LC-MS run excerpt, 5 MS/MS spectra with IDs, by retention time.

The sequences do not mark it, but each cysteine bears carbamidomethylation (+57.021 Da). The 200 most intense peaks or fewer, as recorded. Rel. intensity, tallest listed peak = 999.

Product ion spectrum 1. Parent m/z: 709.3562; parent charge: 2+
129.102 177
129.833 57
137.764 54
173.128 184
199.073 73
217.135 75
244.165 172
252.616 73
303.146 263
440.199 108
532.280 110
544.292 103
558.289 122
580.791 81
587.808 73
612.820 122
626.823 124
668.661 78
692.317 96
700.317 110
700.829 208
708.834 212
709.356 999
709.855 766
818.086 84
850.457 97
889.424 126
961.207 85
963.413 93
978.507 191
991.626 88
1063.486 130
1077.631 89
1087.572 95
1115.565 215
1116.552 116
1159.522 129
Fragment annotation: 303.146 [y2 +HF]; 440.199 [y3 +H]; 850.457 [b8]; 978.507 [b9 +Q]; 1115.565 [b10 +H]; 558.289 [b10 2+]; 626.823 [b11 2+ +H]; 1087.572 [a10]; 709.356 [p 2+]; 709.855 [p 2+ isotope]
Best hit: RPSSTALHQHHF
Estimated confidence: 0.90

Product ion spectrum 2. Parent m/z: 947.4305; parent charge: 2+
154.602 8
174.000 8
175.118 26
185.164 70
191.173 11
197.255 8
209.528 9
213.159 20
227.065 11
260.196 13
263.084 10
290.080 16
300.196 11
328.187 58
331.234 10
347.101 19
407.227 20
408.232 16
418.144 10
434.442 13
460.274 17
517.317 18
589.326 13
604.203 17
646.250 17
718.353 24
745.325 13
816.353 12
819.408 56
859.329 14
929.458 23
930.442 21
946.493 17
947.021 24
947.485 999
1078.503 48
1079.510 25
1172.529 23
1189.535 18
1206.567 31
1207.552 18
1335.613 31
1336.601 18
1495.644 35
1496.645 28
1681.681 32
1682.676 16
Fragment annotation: 260.196 [y2 +IK]; 331.234 [y3 +A]; 460.274 [y4 +E]; 589.326 [y5 +E]; 718.353 [y6 +E]; 819.408 [y7 +T]; 1078.503 [y9 +MQ]; 1206.567 [y10 +Q]; 1335.613 [y11 +E]; 1495.644 [y12 +C]; 1681.681 [y14 +DA]; 213.159 [b2 +IV]; 328.187 [b3 +D]; 816.353 [b7]; 929.458 [y8-H2O]; 930.442 [y8-NH3]; 1189.535 [y10-NH3]; 185.164 [a2]; 300.196 [a3]; 290.080 [int CE]; 347.101 [int DAC]; 1079.510 [y9 isotope]; 1496.645 [y12 isotope]; 1682.676 [y14 isotope]
Best hit: IVDACEQMQTEEEAIK
Estimated confidence: 0.99

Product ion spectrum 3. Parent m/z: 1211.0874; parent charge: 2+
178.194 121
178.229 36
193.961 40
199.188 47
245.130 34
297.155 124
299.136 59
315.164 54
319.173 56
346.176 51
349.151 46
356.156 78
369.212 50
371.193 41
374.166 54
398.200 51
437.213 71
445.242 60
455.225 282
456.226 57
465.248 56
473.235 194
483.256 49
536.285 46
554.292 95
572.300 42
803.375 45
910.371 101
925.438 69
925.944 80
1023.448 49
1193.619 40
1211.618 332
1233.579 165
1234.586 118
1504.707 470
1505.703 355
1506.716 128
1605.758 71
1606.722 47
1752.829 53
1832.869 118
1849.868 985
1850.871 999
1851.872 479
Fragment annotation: 319.173 [y3 +GSR]; 910.371 [y8]; 1023.448 [y9 +L]; 1233.579 [y11 +PL]; 1504.707 [y14 +PSS]; 1605.758 [y15 +T]; 803.375 [y15 2+]; 1752.829 [y16 +F]; 1849.868 [y17 +P]; 925.438 [y17 2+]; 315.164 [b4]; 473.235 [b6 +SA]; 572.300 [b7 +V]; 1832.869 [y17-NH3]; 297.155 [b4-H2O]; 455.225 [b6-H2O]; 554.292 [b7-H2O]; 445.242 [a6]; 245.130 [int PF]; 346.176 [int PFT]; 456.226 [b6-H2O isotope]; 925.944 [y17 2+ isotope]; 1234.586 [y11 isotope]; 1505.703 [y14 isotope]; 1506.716 [y14 2nd isotope]; 1850.871 [y17 isotope]; 1851.872 [y17 2nd isotope]
Best hit: GVSASAVPFTPSSPLLSCSQEGSR
Estimated confidence: 0.90

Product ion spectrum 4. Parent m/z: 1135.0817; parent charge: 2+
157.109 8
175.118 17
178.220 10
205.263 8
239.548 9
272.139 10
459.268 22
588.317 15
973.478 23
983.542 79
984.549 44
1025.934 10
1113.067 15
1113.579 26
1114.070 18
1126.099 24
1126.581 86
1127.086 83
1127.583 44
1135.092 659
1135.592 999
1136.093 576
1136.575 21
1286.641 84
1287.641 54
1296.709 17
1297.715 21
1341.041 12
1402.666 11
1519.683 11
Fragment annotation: 175.118 [y1 +R]; 459.268 [y4 +GIN]; 588.317 [y5 +E]; 973.478 [y8 +QQE]; 1286.641 [y11 +ALE]; 983.542 [b9]; 1296.709 [b12 +ALE]; 157.109 [y1-H2O]; 272.139 [y2-NH3]; 1126.099 [p-H2O 2+]; 1126.581 [p-NH3 2+]; 1135.092 [p 2+]; 984.549 [b9 isotope]; 1127.086 [p-NH3 2+ isotope]; 1127.583 [p-NH3 2+ 2nd isotope]; 1135.592 [p 2+ isotope]; 1136.093 [p 2+ 2nd isotope]; 1287.641 [y11 isotope]; 1297.715 [b12 isotope]
Best hit: RTPMGIVLDALEQQEEGINR
Estimated confidence: 0.90

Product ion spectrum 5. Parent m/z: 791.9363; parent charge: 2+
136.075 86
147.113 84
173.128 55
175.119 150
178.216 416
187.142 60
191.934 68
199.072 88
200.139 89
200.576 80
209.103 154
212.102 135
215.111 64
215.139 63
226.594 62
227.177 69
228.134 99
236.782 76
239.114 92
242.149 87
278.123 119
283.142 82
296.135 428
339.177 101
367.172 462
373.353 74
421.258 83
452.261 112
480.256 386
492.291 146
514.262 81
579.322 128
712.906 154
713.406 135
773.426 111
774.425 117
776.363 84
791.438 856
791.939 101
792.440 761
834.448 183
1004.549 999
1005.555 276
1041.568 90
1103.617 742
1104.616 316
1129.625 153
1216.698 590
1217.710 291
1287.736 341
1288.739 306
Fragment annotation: 175.119 [y1 +R]; 492.291 [y4 +LFG]; 834.448 [y7 +LND]; 1004.549 [y9 +GL]; 1103.617 [y10 +V]; 1216.698 [y11 +L]; 1287.736 [y12 +A]; 712.906 [y13 2+ +H]; 296.135 [b3 +SAH]; 367.172 [b4 +A]; 480.256 [b5 +L]; 579.322 [b6 +V]; 215.111 [y2-NH3]; 278.123 [b3-H2O]; 339.177 [a4]; 452.261 [a5]; 791.939 [p 2+]; 200.139 [int LN-CO]; 209.103 [int AH]; 227.177 [int LL]; 228.134 [int LN]; 421.258 [int HALV]; 713.406 [y13 2+ isotope]; 1005.555 [y9 isotope]; 1104.616 [y10 isotope]; 1217.710 [y11 isotope]; 1288.739 [y12 isotope]
Best hit: SAHALVGLLNDLFGR
Estimated confidence: 0.99

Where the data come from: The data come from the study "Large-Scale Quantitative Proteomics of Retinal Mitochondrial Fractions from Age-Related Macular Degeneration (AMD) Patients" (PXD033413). Sample: Homo sapiens. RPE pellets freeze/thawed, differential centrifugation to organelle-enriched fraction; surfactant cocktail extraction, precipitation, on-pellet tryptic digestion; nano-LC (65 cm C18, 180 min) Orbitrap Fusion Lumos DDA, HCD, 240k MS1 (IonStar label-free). Sample details: material: retinal pigment epithelium, organelle-enriched fraction; clinical group: early AMD (Minnesota Grading System stage 2). Protein digestion was performed with trypsin. Which instrument? Orbitrap Fusion Lumos.